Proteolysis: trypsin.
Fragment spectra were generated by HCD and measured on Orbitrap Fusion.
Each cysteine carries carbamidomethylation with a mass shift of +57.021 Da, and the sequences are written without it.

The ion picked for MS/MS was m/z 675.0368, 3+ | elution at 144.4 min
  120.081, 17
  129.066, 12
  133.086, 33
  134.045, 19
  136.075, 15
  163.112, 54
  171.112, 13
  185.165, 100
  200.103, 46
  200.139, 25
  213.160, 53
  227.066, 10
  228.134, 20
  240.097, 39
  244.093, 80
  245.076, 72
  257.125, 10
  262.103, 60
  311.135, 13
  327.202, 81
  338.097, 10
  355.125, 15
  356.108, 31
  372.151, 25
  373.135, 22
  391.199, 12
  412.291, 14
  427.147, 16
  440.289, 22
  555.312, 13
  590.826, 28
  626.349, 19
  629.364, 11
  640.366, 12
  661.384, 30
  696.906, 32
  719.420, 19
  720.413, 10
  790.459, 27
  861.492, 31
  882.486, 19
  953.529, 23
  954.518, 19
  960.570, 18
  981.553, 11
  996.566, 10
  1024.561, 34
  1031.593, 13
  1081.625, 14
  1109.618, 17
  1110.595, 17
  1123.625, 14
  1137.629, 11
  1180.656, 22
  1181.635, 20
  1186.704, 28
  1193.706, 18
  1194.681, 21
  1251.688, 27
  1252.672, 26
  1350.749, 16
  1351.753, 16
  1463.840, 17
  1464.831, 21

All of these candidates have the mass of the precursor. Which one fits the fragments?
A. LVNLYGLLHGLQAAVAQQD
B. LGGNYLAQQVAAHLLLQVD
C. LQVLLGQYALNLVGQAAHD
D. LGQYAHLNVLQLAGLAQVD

Choose A, LVNLYGLLHGLQAAVAQQD.

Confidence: very high
Peak identities: 185.165: a2 | 327.202: b3 | 244.093: y2-H2O | 245.076: y2-NH3 | 262.103: y2 | 213.160: b2 | 696.906: b13^2 | 661.384: b12^2 | 372.151: y3-H2O | 440.289: b4 | 373.135: y3-NH3 | 1464.831: b14 iso1 | 134.045: y1 | 1193.706: b11 | 1463.840: b14 | 136.075: imm Y | 412.291: a4 | 391.199: NLY internal